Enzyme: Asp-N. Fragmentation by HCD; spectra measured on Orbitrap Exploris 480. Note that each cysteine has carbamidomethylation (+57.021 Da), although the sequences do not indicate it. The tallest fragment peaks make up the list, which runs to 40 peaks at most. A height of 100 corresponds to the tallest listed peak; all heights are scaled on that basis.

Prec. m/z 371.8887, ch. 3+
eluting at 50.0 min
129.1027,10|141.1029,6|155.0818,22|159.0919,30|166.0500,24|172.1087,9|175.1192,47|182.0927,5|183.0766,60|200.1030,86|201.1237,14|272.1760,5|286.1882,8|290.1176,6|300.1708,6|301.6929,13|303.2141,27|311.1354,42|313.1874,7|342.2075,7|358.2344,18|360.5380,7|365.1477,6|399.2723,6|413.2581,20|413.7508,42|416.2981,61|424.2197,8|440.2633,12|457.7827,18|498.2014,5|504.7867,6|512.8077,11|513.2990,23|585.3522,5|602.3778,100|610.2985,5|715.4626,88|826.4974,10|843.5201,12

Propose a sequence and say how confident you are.
1. AQAQLWLKR (confidence 0.99)

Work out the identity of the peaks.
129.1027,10 ?|141.1029,6 ?|155.0818,22 ?|159.0919,30 immonium W|166.0500,24 ?|172.1087,9 a2|175.1192,47 y1|182.0927,5 b2-H2O|183.0766,60 b2-NH3|200.1030,86 b2|201.1237,14 ?|272.1760,5 int. LW-CO|286.1882,8 y2-NH3|290.1176,6 ?|300.1708,6 int. LW|301.6929,13 y4(2+)|303.2141,27 y2|311.1354,42 ?|313.1874,7 int. AQL|342.2075,7 ?|358.2344,18 y5(2+)|360.5380,7 ?|365.1477,6 ?|399.2723,6 y3-NH3|413.2581,20 int. LWL|413.7508,42 y6-NH3(2+)|416.2981,61 y3|424.2197,8 ?|440.2633,12 ?|457.7827,18 y7(2+)|498.2014,5 ?|504.7867,6 ?|512.8077,11 ?|513.2990,23 y8-NH3(2+)|585.3522,5 y4-NH3|602.3778,100 y4|610.2985,5 ?|715.4626,88 y5|826.4974,10 y6-NH3|843.5201,12 y6